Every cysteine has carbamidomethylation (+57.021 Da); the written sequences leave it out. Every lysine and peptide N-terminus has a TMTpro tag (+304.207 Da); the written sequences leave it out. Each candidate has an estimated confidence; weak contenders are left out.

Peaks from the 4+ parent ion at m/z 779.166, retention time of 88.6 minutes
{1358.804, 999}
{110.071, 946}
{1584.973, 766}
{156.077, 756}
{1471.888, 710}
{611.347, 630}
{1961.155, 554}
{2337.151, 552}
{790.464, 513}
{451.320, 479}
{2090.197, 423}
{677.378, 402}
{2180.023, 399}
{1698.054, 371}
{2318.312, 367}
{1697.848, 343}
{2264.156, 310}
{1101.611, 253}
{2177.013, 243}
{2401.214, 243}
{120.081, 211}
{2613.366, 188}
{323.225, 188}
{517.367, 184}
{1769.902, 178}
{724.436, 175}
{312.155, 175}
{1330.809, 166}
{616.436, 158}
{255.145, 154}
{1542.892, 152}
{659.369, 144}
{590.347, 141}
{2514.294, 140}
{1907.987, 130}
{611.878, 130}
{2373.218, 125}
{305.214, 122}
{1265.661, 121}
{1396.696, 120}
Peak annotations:
mz,ion
156.077,y1 +H
255.145,y2 +V
590.347,b3 +GVE
677.378,b4 +S
790.464,b5 +I
1101.611,b8 +PVD
1697.848,b13
1907.987,b15 +PL
2264.156,b18 +QID
2401.214,b19 +H
2514.294,b20 +L
2613.366,b21 +V
659.369,b4-H2O
2373.218,a19
312.155,PVD internal
110.071,imm H
120.081,imm F
305.214,intact tag
Proposed sequence: GVESIPVDIHCGEPLQIDHLVFVVH - high, 99%
Modifications: only the fixed ones; Calculated monoisotopic mass: 3112.6340 Da; Share of listed intensity explained: 40%; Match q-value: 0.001; Species: Rattus norvegicus; Cleavage: one end was not made by the enzyme; Residues whose order the peaks leave open: G1-E3, P6-D8, I9-E13, P14-L15, Q16-D18, F22-V23

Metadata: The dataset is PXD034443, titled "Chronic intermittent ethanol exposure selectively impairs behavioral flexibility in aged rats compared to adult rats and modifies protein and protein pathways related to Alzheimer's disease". Sample organism: Rattus norvegicus. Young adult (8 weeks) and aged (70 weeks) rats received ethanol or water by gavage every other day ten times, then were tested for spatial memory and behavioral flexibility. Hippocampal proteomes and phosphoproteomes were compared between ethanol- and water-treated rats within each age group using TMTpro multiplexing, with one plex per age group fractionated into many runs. The sample: material: hippocampus; time: aged (70 weeks old at start); tmt mix: ethanol gavage and water gavage rats; fraction: 23. Digestion enzyme: trypsin. The instrument used was Q Exactive HF.